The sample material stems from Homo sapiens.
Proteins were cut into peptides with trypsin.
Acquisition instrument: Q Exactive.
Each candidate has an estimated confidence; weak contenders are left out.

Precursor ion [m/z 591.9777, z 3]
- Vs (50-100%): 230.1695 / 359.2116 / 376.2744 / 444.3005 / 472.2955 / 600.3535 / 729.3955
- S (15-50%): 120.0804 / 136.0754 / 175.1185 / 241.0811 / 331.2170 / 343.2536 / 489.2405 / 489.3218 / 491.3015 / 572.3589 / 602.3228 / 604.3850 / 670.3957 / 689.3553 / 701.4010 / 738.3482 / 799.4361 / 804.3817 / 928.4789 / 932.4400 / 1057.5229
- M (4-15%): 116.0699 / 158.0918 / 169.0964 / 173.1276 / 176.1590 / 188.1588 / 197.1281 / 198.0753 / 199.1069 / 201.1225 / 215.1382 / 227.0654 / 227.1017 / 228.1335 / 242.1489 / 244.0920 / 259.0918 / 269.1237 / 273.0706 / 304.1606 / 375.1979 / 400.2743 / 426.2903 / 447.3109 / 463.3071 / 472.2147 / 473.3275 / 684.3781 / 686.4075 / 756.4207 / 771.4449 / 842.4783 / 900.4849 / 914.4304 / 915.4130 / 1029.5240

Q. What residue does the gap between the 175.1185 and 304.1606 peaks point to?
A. The observed gap, 129.0421, agrees with the residue mass of glutamate (E), 129.0426.

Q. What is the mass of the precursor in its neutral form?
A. 1772.911 Da [(m/z − 1.00728) × 3].

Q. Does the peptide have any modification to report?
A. Yes - a TMT 6/10/11-plex tag on the N-terminus.

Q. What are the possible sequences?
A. (+229.16)-ELQELQDSLNAER
Confidence: very strong

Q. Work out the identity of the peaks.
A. b4 at 729.3955, b3 at 600.3535, b2 at 472.2955, b1 at 359.2116, tag ion at 230.1695, a2 at 444.3005, y1 at 175.1185, y6 at 689.3553, y7 at 804.3817, a4 at 701.4010, y4 at 489.2405, a3 at 572.3589, y8 at 932.4400, a1 at 331.2170, y5 at 602.3228, y4-NH3 at 472.2147, y8-NH3 at 915.4130, y1-NH3 at 158.0918, y3 at 375.1979, int. SL at 201.1225, b5 at 842.4783, int. SL-CO at 173.1276, int. LQ at 242.1489, int. LN at 228.1335, y2 at 304.1606, y8-H2O at 914.4304, int. QD at 244.0920

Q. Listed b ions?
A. b1, b2, b3, b4 and b5.

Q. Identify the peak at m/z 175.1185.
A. The peak at m/z 175.1185 belongs to y1, i.e. the last residue (R), charge 1+.

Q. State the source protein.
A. Nucleoprotein TPR (TPR, P12270), residues 1234 to 1246.

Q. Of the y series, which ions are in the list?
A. y1, y2, y3, y4, y5, y6, y7 and y8.